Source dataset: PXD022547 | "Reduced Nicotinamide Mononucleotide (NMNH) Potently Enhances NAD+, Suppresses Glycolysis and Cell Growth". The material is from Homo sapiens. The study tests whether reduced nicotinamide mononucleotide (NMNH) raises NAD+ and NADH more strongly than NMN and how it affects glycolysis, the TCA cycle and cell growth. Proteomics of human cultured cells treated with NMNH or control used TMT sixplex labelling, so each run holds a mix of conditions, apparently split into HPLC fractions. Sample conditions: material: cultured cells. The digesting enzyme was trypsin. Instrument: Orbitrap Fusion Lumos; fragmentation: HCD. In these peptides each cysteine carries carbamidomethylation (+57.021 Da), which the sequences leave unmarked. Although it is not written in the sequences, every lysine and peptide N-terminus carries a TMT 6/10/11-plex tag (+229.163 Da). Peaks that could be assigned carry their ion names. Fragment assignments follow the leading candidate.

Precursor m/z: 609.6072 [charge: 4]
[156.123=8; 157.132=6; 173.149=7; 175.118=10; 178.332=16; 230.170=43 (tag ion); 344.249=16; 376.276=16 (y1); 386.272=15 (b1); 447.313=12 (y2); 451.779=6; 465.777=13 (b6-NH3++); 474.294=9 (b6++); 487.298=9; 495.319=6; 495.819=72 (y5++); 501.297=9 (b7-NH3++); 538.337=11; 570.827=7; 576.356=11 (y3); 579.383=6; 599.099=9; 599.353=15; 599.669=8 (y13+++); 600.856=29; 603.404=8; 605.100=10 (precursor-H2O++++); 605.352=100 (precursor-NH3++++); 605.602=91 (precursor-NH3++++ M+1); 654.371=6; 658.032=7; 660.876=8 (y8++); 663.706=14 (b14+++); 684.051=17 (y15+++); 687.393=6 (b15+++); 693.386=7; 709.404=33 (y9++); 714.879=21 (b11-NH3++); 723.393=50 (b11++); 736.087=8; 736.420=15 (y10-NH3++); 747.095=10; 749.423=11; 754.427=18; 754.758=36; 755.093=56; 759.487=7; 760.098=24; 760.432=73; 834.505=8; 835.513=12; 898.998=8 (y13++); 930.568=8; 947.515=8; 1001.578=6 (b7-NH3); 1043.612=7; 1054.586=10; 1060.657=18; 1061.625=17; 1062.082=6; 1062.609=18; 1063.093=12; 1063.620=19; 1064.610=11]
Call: RPRPPNAPSQDGKEAK
Confidence in the match: 0.99
PTMs: only the fixed ones; Chemical formula: C97[13C]12H182N29[15N]3O30; Matched intensity: 50%; Bond coverage: 9 of 15; Protein: Y-box-binding protein 3 (YBX3, P16989); Position in protein: 338-353; Neutral mass: 2434.400 Da